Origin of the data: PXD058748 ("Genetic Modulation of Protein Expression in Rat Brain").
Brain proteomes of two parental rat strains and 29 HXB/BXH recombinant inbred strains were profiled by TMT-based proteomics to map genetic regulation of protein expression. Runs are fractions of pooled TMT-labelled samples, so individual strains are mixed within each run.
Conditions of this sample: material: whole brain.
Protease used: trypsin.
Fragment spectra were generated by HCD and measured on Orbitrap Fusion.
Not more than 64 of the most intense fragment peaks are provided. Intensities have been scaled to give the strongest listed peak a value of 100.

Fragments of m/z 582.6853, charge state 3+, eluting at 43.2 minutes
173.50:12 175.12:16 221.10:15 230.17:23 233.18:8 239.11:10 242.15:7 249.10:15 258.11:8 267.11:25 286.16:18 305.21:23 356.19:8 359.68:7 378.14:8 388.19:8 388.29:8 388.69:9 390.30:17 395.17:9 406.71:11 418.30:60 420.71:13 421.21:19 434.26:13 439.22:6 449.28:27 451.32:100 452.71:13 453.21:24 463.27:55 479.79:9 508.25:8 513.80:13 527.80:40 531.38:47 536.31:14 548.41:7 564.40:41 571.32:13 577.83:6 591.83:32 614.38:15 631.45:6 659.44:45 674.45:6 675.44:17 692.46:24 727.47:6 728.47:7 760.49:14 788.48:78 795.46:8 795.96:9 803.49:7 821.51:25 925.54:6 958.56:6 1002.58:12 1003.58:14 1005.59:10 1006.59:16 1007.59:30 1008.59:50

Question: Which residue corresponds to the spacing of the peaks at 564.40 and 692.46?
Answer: Taking the difference yields 128.06, in agreement with glutamine (Q), residue mass 128.06.

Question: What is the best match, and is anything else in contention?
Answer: [+304.2071]-ILQEHEQIK[+304.2071]
Reliability: 0.99

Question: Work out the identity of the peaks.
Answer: 239.11 -> internal EH-CO | 242.15 -> internal LQ | 249.10 -> internal EH-H2O | 258.11 -> internal QE | 267.11 -> internal EH | 305.21 -> intact tag | 390.30 -> a1 | 395.17 -> internal QEH | 418.30 -> b1 | 451.32 -> y1 | 463.27 -> b5^2 | 479.79 -> y5^2 | 508.25 -> internal LQEH | 527.80 -> b6^2 | 531.38 -> b2 | 564.40 -> y2 | 591.83 -> b7^2 | 631.45 -> a3 | 659.44 -> b3 | 674.45 -> y3-H2O | 675.44 -> y3-NH3 | 692.46 -> y3 | 760.49 -> a4 | 788.48 -> b4 | 803.49 -> y4-H2O | 821.51 -> y4 | 925.54 -> b5 | 958.56 -> y5